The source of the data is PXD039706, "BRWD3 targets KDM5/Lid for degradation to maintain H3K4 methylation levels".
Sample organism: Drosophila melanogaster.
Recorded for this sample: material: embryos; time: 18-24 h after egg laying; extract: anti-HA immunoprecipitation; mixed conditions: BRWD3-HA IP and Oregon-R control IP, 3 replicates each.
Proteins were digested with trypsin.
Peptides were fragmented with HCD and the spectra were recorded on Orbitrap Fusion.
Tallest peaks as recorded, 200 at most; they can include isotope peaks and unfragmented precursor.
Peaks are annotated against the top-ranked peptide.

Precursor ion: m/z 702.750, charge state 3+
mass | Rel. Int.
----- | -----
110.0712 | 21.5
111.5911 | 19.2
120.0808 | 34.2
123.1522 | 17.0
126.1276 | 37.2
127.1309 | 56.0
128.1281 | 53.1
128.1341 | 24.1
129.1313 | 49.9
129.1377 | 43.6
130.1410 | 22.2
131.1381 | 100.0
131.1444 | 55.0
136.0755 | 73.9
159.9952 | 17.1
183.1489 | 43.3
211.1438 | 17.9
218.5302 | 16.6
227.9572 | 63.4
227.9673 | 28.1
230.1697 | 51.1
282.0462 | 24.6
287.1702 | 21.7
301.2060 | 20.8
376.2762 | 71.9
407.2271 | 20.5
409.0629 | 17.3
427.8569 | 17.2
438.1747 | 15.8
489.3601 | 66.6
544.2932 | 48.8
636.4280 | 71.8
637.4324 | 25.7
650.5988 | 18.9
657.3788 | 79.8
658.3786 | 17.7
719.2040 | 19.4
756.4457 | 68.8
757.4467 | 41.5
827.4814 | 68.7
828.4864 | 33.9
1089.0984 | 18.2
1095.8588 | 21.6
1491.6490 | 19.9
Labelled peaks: 120.0808 = imm(F); 126.1276 = reporter ion; 127.1309 = reporter ion; 128.1281 = reporter ion; 128.1341 = reporter ion; 129.1313 = reporter ion; 129.1377 = reporter ion; 130.1410 = reporter ion; 131.1381 = reporter ion; 131.1444 = reporter ion; 136.0755 = imm(Y); 183.1489 = int(PI-CO); 211.1438 = int(PI); 230.1697 = tag ion; 301.2060 = b1; 376.2762 = y1; 489.3601 = y2; 544.2932 = b3; 636.4280 = y3; 637.4324 = y3 M+1; 657.3788 = b4; 658.3786 = b4 M+1; 756.4457 = b5; 757.4467 = b5 M+1; 827.4814 = b6; 828.4864 = b6 M+1
Sequence: [+229.1629]-ANELVAVNYGPIFIK[+229.1629]
Confidence: 0.99
Not ruled out: none close
Molecular formula: C94[13C]8H162N20[15N]2O25; Calculated mass: 2105.2291 Da; Protein's organism: Drosophila melanogaster; Observed mass: 2105.228 Da